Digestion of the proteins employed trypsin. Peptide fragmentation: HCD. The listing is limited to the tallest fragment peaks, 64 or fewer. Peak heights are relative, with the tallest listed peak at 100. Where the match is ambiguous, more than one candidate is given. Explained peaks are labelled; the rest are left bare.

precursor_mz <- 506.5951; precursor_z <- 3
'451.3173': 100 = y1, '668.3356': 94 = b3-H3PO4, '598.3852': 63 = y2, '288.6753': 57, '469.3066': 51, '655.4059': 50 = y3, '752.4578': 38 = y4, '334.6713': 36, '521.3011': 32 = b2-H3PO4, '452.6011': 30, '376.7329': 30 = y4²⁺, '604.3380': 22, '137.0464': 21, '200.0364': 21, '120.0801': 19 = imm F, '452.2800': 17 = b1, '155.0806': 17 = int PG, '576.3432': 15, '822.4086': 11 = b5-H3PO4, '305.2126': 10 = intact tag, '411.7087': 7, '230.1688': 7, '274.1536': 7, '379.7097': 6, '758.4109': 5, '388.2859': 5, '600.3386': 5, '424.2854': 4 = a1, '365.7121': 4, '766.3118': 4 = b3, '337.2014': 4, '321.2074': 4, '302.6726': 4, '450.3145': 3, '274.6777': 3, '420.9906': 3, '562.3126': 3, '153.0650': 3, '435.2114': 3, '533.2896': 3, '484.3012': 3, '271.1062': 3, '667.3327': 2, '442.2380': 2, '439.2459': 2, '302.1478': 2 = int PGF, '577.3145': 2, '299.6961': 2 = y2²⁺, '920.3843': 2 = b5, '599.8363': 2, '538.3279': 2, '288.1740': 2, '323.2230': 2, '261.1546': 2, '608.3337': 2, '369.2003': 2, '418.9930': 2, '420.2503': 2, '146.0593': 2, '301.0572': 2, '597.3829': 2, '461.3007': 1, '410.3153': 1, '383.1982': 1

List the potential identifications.
[TMTpro]-FS[Phospho]M[Oxidation]PGFK[TMTpro] - confident

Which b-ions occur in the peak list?
b1, b3 and b5.

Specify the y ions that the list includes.
y1, y2, y3 and y4.

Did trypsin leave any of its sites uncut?
No.

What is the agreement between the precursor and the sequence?
Error -0.8 ppm vs. calculated m/z 506.5955.